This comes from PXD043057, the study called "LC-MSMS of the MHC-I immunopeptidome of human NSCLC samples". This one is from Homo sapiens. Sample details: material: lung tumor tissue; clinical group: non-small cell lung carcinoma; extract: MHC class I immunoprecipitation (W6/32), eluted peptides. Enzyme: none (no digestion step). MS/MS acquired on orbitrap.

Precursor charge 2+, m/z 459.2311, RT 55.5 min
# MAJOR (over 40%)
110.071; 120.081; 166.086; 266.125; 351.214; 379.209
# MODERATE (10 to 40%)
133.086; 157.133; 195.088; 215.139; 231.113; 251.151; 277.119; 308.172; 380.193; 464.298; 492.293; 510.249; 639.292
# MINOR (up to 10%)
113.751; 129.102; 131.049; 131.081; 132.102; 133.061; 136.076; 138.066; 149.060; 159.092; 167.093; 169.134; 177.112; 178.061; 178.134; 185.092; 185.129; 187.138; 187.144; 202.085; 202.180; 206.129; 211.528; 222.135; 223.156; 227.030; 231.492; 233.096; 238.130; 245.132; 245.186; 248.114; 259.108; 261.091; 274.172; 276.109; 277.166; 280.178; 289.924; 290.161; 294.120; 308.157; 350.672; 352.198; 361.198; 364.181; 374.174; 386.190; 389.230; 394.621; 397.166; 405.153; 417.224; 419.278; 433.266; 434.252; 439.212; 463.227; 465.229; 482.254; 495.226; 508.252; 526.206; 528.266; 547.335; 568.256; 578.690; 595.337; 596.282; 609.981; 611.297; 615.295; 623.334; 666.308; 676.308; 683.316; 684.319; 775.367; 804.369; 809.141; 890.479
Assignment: IAGHIMEF - 99%
PTMs: none | Calculated mass: 916.4477 Da | Precursor error: -0.0 ppm | Share of listed intensity explained: 59% | Backbone bonds with an ion: 7 of 7 | Protein: Pumilio homolog 1 (PUM1, Q14671) | Taxon: Homo sapiens | Neutral mass: 916.448 Da | Order not fixed by the main ion series: none
Assigned peaks: imm. H 110.071, imm. F 120.081, a2+ 157.133, y1+ 166.086, b2+ 185.129, internal AGH 266.125, y2-H2O+ 277.119, internal GHI 308.172, a4+ 351.214, b4-H2O+ 361.198, internal IME 374.174, b4+ 379.209, internal GHIM 439.212, a5+ 464.298, b5+ 492.293, a6+ 595.337, b6+ 623.334, y5+ 676.308, y7+ 804.369